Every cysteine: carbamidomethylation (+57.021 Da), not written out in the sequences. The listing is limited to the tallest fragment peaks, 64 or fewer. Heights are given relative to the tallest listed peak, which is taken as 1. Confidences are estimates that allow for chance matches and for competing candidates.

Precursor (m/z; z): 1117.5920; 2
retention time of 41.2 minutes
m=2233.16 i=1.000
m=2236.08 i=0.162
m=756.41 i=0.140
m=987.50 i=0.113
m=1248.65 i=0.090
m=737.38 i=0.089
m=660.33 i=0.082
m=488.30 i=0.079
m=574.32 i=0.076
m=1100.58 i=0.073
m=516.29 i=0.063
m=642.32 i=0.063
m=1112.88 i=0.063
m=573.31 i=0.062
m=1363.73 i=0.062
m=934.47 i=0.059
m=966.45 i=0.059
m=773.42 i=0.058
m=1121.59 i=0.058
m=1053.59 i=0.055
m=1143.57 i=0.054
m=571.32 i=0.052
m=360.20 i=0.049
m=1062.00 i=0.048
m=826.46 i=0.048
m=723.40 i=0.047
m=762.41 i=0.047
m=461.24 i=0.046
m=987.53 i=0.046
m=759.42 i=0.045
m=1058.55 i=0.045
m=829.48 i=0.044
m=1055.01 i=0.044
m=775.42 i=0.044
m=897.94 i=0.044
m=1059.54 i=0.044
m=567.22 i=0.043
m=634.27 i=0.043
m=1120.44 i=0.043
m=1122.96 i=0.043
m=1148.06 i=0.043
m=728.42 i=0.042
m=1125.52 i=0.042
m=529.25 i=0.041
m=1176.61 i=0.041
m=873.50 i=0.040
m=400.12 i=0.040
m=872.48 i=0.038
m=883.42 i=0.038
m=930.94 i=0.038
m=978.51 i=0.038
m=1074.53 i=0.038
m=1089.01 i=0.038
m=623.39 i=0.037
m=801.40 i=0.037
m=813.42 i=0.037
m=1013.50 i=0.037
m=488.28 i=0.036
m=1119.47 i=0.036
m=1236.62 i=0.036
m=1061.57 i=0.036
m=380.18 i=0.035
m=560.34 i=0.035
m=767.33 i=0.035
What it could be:
1) VIM[Oxidation]GVGSIVDAPTAGIYIAN[Deamidated]GAK: 80%
2) none of these: 20%
Matched peaks:
360.20  b3
461.24  y5
516.29  b5
573.31  b6
574.32  y6
642.32  b7-18
660.33  b7
737.38  y7
773.42  b8
872.48  b9
978.51  y10
987.53  b10
1058.55  b11
1059.54  y22-17^2
1061.57  y11-18
1176.61  y12

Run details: The sample comes from Caulobacter vibrioides NA1000. Sample conditions: strain: NA1000; material: whole cells. Digestion enzyme: trypsin. Tandem mass spectra were obtained on timsTOF Pro.